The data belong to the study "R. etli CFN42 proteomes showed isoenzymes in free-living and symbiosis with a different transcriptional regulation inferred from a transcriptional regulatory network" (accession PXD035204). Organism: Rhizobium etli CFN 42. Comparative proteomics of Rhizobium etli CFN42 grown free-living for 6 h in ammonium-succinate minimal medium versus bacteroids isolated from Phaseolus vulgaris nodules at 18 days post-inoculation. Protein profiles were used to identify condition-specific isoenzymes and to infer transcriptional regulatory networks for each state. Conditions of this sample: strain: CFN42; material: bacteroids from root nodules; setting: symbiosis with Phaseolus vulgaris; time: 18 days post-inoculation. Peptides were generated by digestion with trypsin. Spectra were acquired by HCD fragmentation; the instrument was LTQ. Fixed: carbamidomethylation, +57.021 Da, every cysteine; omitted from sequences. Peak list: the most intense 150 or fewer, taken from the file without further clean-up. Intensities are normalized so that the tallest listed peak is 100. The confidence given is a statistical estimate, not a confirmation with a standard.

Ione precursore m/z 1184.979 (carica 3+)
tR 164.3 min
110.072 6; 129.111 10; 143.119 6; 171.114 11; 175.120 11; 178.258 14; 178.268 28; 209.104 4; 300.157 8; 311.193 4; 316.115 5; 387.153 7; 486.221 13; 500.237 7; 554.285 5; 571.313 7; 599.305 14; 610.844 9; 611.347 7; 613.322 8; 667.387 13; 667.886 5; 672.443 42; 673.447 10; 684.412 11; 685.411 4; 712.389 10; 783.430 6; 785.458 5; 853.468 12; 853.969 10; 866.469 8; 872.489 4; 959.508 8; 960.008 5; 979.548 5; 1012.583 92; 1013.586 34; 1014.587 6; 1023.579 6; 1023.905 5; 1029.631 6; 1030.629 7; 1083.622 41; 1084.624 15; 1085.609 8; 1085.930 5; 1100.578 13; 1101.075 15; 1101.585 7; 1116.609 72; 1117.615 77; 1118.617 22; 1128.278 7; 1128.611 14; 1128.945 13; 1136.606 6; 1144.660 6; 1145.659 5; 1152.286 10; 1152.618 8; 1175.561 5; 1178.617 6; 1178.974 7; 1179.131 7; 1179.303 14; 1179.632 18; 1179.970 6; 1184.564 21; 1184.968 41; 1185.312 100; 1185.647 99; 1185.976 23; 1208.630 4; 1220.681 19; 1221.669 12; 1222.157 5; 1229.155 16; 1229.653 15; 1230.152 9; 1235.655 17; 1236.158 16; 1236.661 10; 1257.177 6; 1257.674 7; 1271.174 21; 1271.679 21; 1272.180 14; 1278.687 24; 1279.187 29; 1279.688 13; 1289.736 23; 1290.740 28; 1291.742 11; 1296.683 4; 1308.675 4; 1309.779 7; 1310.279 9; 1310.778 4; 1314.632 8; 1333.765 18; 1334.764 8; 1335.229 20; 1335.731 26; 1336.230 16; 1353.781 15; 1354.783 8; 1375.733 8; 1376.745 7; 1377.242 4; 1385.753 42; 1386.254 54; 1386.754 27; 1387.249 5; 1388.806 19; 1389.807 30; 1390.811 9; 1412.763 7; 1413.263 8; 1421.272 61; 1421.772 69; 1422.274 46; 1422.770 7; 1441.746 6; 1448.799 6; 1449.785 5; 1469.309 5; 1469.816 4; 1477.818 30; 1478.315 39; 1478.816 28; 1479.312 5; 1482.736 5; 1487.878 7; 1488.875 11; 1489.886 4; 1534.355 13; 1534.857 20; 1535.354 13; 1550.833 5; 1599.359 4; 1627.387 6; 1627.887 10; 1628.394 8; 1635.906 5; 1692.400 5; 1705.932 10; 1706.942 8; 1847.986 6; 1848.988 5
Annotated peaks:
ion	m/z
y1	175.120
y6	672.443
y9	1012.583
y10	1083.622
y11	1220.681
y11 2+	610.844
y12	1333.765
y12 2+	667.387
y13	1448.799
y16	1705.932
y16 2+	853.468
y18 2+	959.508
y21 2+	1100.578
y22 2+	1178.617
y23 2+	1229.155
y24 2+	1278.687
y25 2+	1335.229
y26 2+	1385.753
y27 2+	1421.272
y28 2+	1477.818
y29 2+	1534.355
y31 2+	1627.387
y32 3+	1128.278
b2	171.114
b3	300.157
b5	486.221
b6	599.305
b7	712.389
b8	783.430
b13	1353.781
b16	1635.906
b18	1847.986
b24 2+	1235.655
b25 2+	1271.174
y27-NH3 2+	1412.763
y28-NH3 2+	1469.309
b9-H2O	866.469
b10-H2O	979.548
a2	143.119
a6	571.313
precursor-H2O 3+	1178.974
internal HA	209.104
internal EGE	316.115
internal AEGE	387.153
H immonium	110.072
y11 2+ isotope	611.347
y12 2+ isotope	667.886
y6 isotope	673.447
y16 2+ isotope	853.969
y18 2+ isotope	960.008
y9 isotope	1013.586
y9 2nd isotope	1014.587
y10 isotope	1084.624
y21 2+ isotope	1101.075
y21 2+ 2nd isotope	1101.585
y32 3+ isotope	1128.611
y32 3+ 2nd isotope	1128.945
precursor-H2O 3+ isotope	1179.303
precursor-H2O 3+ 2nd isotope	1179.632
precursor-H2O 3+ 3rd isotope	1179.970
y23 2+ isotope	1229.653
y23 2+ 2nd isotope	1230.152
b24 2+ isotope	1236.158
b24 2+ 2nd isotope	1236.661
b25 2+ isotope	1271.679
b25 2+ 2nd isotope	1272.180
y24 2+ isotope	1279.187
y24 2+ 2nd isotope	1279.688
y12 isotope	1334.764
y25 2+ isotope	1335.731
y25 2+ 2nd isotope	1336.230
b13 isotope	1354.783
y26 2+ isotope	1386.254
y26 2+ 2nd isotope	1386.754
y26 2+ 3rd isotope	1387.249
y27-NH3 2+ isotope	1413.263
y27 2+ isotope	1421.772
y27 2+ 2nd isotope	1422.274
y27 2+ 3rd isotope	1422.770
y28-NH3 2+ isotope	1469.816
y28 2+ isotope	1478.315
y28 2+ 2nd isotope	1478.816
y28 2+ 3rd isotope	1479.312
y29 2+ isotope	1534.857
y29 2+ 2nd isotope	1535.354
y31 2+ isotope	1627.887
y31 2+ 2nd isotope	1628.394
y16 isotope	1706.942
b18 isotope	1848.988
First choice: VAEGELLATIVTRPGQPDGSIDLHAPQDGLILTR (99%)
PTMs: none; Elemental formula: C155H258N44O51; Calculated mass: 3551.8948 Da; Cleavages seen: 20 of 33; Protein match: Hypothetical conserved protein (RHE_CH00285, Q2KDH8); Position in protein: 288-321; Protein's organism: Rhizobium etli; Observed mass: 3551.915 Da; Stretches of unproven order: V1-A2, G4-E5, P14-Q16, P17-D18, G19-I21, P26-D28, G29-T33